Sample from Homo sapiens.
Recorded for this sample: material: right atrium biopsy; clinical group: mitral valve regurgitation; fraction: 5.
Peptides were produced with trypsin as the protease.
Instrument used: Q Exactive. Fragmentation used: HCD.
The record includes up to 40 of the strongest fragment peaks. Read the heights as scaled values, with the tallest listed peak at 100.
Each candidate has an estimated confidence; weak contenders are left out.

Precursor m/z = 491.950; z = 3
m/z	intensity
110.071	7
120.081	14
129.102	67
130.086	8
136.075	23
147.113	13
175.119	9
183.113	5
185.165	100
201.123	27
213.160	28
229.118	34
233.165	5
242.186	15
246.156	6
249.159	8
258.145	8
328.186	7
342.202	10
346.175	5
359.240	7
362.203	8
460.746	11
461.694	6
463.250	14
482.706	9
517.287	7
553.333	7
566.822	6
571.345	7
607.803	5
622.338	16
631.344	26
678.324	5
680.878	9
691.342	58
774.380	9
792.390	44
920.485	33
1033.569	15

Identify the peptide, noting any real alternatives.
LVEVIKTPMTSQK (confidence 99%)

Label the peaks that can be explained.
a2 = 185.165, y1-H2O = 129.102, y6 = 691.342, y7 = 792.390, internal VE = 229.118, y8 = 920.485, b2 = 213.160, internal VE-CO = 201.123, y11++ = 631.344, y11-H2O++ = 622.338, y9 = 1033.569, internal IK = 242.186, y4 = 463.250, y1 = 147.113, y8++ = 460.746, b3 = 342.202, y7-H2O = 774.380, y12++ = 680.878, y3 = 362.203, y2-NH3 = 258.145, y1-NH3 = 130.086, internal VEV = 328.186, y9++ = 517.287, y10++ = 566.822, y6++ = 346.175